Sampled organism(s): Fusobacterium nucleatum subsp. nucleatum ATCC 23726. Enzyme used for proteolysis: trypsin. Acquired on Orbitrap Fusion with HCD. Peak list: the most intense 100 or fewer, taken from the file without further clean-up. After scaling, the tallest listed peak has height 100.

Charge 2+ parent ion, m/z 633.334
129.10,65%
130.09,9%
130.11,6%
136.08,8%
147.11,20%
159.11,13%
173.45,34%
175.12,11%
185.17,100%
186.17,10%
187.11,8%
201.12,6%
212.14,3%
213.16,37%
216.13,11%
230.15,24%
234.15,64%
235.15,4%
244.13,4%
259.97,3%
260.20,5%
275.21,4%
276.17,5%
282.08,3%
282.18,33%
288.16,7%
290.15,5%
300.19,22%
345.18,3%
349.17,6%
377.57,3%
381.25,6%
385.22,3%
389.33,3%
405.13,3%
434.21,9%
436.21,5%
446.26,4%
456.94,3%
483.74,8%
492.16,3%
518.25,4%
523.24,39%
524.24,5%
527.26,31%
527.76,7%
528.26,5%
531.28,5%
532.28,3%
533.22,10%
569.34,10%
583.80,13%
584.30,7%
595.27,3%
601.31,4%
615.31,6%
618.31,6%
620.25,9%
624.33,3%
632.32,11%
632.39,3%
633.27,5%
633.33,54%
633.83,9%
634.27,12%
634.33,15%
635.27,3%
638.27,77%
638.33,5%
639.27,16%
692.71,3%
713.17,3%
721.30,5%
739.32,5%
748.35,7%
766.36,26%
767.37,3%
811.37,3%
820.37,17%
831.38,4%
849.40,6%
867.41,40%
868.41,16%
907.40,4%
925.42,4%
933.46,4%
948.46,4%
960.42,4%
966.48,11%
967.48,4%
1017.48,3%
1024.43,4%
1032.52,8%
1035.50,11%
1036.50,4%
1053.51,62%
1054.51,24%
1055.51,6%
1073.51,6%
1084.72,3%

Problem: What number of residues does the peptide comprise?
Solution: Number of residues: 12.

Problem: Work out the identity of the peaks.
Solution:
* 185.17 = a2
* 638.27 = y6
* 129.10 = y1-H2O
* 234.15 = y2
* 1053.51 = y10
* 867.41 = y8
* 523.24 = y5
* 213.16 = b2
* 282.18 = b3-H2O
* 527.26 = y10++
* 766.36 = y7
* 1054.51 = y10 isotope
* 230.15 = internal TK
* 300.19 = b3
* 147.11 = y1
* 639.27 = y6 isotope
* 868.41 = y8 isotope
* 159.11 = internal SV-CO
* 583.80 = y11++
* 1035.50 = y10-H2O
* 966.48 = y9
* 216.13 = y2-H2O
* 186.17 = a2 isotope
* 130.09 = y1-NH3
* 434.21 = y8++
* 620.25 = y6-H2O
* 483.74 = y9++
* 187.11 = internal SV
* 1032.52 = b10
* 288.16 = internal SVT
* 584.30 = y11++ isotope
* 527.76 = y10++ isotope
* 748.35 = y7-H2O
* 201.12 = internal IS
* 849.40 = y8-H2O
* 349.17 = y3
* 1055.51 = y10 2nd isotope
* 130.11 = y1-H2O isotope
* 381.25 = b4-H2O
* 436.21 = y4
* 524.24 = y5 isotope
* 528.26 = y10++ 2nd isotope
* 948.46 = y9-H2O
* 1036.50 = y10-H2O isotope
* 235.15 = y2 isotope
* 518.25 = y10-H2O++
* 967.48 = y9 isotope
* 244.13 = internal KN(+0.98)
* 212.14 = internal TK-H2O
* 405.13 = internal N(+0.98)SSD
* 767.37 = y7 isotope
* 345.18 = internal TKN(+0.98)
* 624.33 = parent-H2O++

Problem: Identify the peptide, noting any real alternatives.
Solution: VISVTKN(+0.98)SSDSK
ID confidence: 99%
Also possible: none close

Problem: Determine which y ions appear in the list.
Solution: y1, y2, y3, y4, y5, y6, y7, y8, y9, y10 and y11.

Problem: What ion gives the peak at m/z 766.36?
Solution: What appears at m/z 766.36 is y7, namely the last 7 residues (KNSSDSK), charge 1+.

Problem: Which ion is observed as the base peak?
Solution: The m/z 185.17 peak is a2, meaning the first 2 residues (VI), charge 1+, minus CO.

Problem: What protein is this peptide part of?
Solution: DNA polymerase III, beta subunit (dnaN, D5RAM5), residues 265 to 276.